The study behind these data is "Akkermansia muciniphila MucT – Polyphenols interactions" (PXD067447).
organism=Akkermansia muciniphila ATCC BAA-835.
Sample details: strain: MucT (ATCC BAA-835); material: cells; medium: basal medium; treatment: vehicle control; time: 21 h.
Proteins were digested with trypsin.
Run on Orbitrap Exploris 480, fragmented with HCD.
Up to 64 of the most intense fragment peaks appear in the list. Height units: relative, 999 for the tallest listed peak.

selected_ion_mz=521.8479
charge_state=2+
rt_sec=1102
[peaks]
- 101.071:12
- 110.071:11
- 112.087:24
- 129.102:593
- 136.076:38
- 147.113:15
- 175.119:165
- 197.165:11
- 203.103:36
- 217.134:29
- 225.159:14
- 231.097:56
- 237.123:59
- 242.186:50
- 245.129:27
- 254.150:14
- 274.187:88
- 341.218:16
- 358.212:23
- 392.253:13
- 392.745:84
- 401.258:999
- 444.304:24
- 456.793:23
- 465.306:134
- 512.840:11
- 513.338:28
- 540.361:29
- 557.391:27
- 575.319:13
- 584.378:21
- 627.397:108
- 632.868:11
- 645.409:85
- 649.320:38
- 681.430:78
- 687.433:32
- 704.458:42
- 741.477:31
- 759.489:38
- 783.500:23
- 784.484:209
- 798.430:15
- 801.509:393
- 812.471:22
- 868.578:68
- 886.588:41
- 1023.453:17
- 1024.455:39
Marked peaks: 401.258 is y6++, 801.509 is y6, 784.484 is y6-NH3, 175.119 is y1, 465.306 is y7++, 627.397 is internal PFLLR, 392.745 is y6-NH3++, 868.578 is b7, 242.186 is b2, 704.458 is y5, 687.433 is y5-NH3, 217.134 is internal PF-CO, 540.361 is y4-NH3, 513.338 is prec-NH3++, 557.391 is y4, 245.129 is internal PF, 444.304 is y3, 112.087 is immonium R-NH3, 358.212 is internal PFL, 456.793 is y7-NH3++, 225.159 is b2-NH3, 512.840 is prec-H2O++
Proposed peptides:
* LKPFLLRR	99%
Modifications: none | Calculated mass: 1041.6811 Da | Precursor error: +0.1 ppm | Protein's organism: Akkermansia muciniphila | Precursor neutral mass: 1041.681 Da